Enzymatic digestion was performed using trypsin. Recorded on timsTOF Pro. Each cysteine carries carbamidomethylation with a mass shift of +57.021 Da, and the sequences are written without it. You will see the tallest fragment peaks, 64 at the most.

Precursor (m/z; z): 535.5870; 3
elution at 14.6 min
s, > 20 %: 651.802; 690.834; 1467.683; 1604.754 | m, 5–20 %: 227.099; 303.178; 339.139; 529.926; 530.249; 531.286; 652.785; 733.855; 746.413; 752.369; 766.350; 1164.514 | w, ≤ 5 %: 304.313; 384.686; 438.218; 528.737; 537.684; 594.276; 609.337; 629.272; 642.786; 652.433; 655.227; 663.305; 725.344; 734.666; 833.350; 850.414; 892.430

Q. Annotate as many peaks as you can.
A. 303.178 is y(2)+ | 531.286 is y(4)+ | 690.834 is y(11)++ | 1467.683 is y(12)+ | 339.139 is b(3)+ | 438.218 is b(4)+ | 594.276 is b(10)++ | 651.802 is b(11)++ | 725.344 is y(12)-H2O++ | 528.737 is b(9)-H2O++ | 642.786 is b(11)-H2O++

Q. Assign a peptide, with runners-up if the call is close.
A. HSNVSN(+0.98)RYDLDQR, 90%

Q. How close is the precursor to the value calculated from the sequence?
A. The computed m/z is 535.5852; the error is therefore +3.3 ppm.